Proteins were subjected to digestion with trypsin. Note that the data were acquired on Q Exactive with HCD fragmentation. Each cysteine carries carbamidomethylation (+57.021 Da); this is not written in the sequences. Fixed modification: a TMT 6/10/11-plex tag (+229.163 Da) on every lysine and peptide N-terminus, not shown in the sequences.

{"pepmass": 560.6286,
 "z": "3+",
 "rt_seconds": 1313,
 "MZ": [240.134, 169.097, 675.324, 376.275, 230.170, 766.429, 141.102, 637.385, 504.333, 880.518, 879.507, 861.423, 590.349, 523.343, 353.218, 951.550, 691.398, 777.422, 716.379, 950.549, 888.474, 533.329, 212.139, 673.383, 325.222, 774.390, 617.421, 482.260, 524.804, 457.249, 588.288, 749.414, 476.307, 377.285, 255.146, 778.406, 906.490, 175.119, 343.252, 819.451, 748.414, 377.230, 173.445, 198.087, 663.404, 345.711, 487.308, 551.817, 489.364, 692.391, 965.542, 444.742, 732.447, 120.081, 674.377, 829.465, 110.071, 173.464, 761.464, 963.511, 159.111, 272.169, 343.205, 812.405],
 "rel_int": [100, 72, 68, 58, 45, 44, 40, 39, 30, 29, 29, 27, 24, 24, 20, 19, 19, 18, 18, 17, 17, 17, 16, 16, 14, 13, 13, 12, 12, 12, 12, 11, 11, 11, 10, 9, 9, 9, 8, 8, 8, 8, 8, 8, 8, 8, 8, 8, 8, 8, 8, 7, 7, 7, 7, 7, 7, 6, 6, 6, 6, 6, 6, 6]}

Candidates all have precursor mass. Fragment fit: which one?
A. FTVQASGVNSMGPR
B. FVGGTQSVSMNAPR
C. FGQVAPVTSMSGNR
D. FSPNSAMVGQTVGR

B, namely FVGGTQSVSMNAPR.

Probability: 99%
Peak identities: 120.081 (imm F) | 175.119 (y1+) | 230.170 (tag ion) | 255.146 (y2-NH3+) | 272.169 (y2+) | 343.205 (y3+) | 457.249 (y4+) | 476.307 (b2+) | 533.329 (b3+) | 588.288 (y5+) | 590.349 (b4+) | 663.404 (a5+) | 673.383 (b5-H2O+) | 675.324 (y6+) | 691.398 (b5+) | 774.390 (y7+) | 819.451 (b6+) | 861.423 (y8+) | 888.474 (b7-H2O+) | 906.490 (b7+)